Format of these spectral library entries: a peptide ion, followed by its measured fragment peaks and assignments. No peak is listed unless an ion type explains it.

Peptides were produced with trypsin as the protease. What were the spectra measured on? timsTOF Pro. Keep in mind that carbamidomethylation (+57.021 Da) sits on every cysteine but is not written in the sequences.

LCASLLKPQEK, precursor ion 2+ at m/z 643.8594
242.184|1 internal LK
254.149|6 internal ASL-H2O
258.143|2 y2-H2O
259.125|2 y2-NH3
272.158|1 internal ASL
274.122|9 b2
301.093|11 internal CAS-H2O
319.105|11 internal CAS
345.157|4 b3
355.159|3 internal PQE
386.197|4 y3-H2O
404.213|5 y3
414.176|14 b4-H2O
432.190|13 b4
463.274|2 y8-NH3²⁺
483.254|5 y4-H2O
484.236|3 y4-NH3
501.265|100 y4
517.279|8 a5
527.262|3 b5-H2O
545.279|3 b5
611.347|6 y5-H2O
629.358|50 y5
742.443|37 y6
855.522|16 y7
942.557|63 y8
995.594|2 y9-H2O
1013.593|51 y9
1173.627|65 y10
1286.706|52 p
Assignment confidence: 99%

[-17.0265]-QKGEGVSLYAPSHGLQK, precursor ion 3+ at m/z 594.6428
223.107|9 b2-NH3
383.714|18 y7²⁺
436.226|6 internal HGLQ
492.250|5 y9-NH3²⁺
588.637|14 p-H2O³⁺
600.816|7 y11²⁺
651.302|14 b7-H2O
669.312|9 b7
669.364|7 y6
678.877|7 y13²⁺
763.378|6 y15-NH3²⁺
766.418|100 y7
771.906|6 y15²⁺
782.408|9 b8
837.454|22 y8
983.507|6 y9-NH3
1000.513|7 y9
1016.500|5 b10
Assignment confidence: 99%